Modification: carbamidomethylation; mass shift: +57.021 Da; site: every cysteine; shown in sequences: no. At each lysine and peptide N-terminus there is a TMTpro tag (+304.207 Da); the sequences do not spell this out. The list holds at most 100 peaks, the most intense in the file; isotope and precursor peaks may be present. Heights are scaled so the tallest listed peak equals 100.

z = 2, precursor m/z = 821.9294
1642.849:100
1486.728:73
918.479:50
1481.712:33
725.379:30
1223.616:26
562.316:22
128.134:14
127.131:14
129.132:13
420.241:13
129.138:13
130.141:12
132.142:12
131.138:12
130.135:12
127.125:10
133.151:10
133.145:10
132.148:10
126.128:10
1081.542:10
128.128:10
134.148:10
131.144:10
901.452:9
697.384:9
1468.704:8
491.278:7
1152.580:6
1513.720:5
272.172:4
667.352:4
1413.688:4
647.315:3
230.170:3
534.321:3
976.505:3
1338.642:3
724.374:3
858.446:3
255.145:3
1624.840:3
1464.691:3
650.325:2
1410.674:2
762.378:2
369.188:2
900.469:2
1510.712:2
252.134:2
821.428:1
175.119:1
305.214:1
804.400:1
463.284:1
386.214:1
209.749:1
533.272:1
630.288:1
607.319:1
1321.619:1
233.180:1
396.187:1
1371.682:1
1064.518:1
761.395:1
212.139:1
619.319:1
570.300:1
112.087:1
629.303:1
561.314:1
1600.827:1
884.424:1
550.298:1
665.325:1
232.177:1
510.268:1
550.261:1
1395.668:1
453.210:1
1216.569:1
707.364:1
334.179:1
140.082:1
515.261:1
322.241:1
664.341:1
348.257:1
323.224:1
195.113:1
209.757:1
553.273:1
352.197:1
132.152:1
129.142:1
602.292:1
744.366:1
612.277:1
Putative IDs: {"DAAYPPGPPSNPR": "confident"}
Mods: only the fixed ones; Cleavages seen: 10 of 12; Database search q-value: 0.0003; Organism: Python bivittatus; Neutral mass: 1641.844 Da; Order not shown by the fragments: P9-S10
Explained peaks:
* 112.087 = imm. R-NH3
* 126.128 = reporter
* 127.125 = reporter
* 127.131 = reporter
* 128.128 = reporter
* 128.134 = reporter
* 129.132 = reporter
* 129.138 = reporter
* 129.142 = reporter
* 130.135 = reporter
* 130.141 = reporter
* 131.138 = reporter
* 131.144 = reporter
* 132.142 = reporter
* 132.148 = reporter
* 132.152 = reporter
* 133.145 = reporter
* 133.151 = reporter
* 134.148 = reporter
* 175.119 = y1
* 195.113 = int(PP)
* 252.134 = int(PPG)
* 255.145 = y2-NH3
* 272.172 = y2
* 305.214 = tag ion
* 334.179 = y6^2
* 369.188 = y3-NH3
* 386.214 = y3
* 396.187 = int(PPSN)
* 420.241 = b1
* 463.284 = a2
* 491.278 = b2
* 533.272 = int(PPGPPS)
* 534.321 = a3
* 550.261 = int(PGPPSN)
* 553.273 = y5-NH3
* 562.316 = b3
* 570.300 = y5
* 650.325 = y6-NH3
* 667.352 = y6
* 697.384 = a4
* 707.364 = b4-H2O
* 724.374 = y7
* 725.379 = b4
* 804.400 = y8-NH3
* 900.469 = y9-H2O
* 901.452 = y9-NH3
* 918.479 = y9
* 976.505 = b7
* 1064.518 = y10-NH3
* 1081.542 = y10
* 1152.580 = y11
* 1223.616 = y12
* 1371.682 = b11
* 1642.849 = precursor

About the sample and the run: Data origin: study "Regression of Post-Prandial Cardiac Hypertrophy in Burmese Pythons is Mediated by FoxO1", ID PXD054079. Sample source (organism): Python bivittatus. Sample details: material: heart ventricle tissue; mixed: pooled feeding timepoints (TMT multiplex). Enzyme used for proteolysis: trypsin. The peptides were measured on Q Exactive HF-X. Processing: isotope clusters collapsed and converted to charge 1; other peaks left as measured.